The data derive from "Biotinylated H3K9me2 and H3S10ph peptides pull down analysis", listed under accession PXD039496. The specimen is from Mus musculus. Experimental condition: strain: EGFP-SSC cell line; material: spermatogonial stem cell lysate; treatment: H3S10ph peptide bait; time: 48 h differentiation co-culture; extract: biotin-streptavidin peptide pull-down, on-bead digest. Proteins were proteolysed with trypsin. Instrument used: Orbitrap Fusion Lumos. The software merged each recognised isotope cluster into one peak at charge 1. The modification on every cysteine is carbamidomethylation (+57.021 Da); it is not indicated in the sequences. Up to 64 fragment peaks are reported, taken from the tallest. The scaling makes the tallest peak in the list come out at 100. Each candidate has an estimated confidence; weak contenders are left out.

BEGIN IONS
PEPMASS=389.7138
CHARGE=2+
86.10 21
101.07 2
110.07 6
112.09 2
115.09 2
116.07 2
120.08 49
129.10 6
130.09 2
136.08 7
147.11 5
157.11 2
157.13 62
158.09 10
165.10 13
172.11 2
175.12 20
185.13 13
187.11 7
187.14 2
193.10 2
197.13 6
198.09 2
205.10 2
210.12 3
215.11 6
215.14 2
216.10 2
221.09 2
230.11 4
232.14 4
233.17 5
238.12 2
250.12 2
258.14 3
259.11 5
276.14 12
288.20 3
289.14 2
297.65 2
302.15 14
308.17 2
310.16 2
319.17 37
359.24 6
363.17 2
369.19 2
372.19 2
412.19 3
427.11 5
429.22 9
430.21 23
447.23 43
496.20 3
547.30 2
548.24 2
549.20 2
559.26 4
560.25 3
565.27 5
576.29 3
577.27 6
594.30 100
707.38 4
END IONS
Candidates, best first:
1. ALFQSGR: high
Modified residues: none; Precursor error: -0.4 ppm; Matched intensity: 77%; Bond coverage: 6 of 6; Peptide ends: one end was not made by the enzyme
Annotated peaks:
  86.10 imm. L/I
  101.07 imm. Q
  112.09 imm. R-17
  120.08 imm. F
  157.11 y1-18
  157.13 a2
  158.09 y1-17
  175.12 y1
  185.13 b2
  198.09 internal-QS-18
  215.11 y2-17
  216.10 internal-QS
  232.14 y2
  276.14 internal-FQ
  289.14 y5-17^2+
  297.65 y5^2+
  302.15 y3-17
  319.17 y3
  363.17 internal-FQS
  429.22 y4-18
  430.21 y4-17
  447.23 y4
  576.29 y5-18
  577.27 y5-17
  594.30 y5
  707.38 y6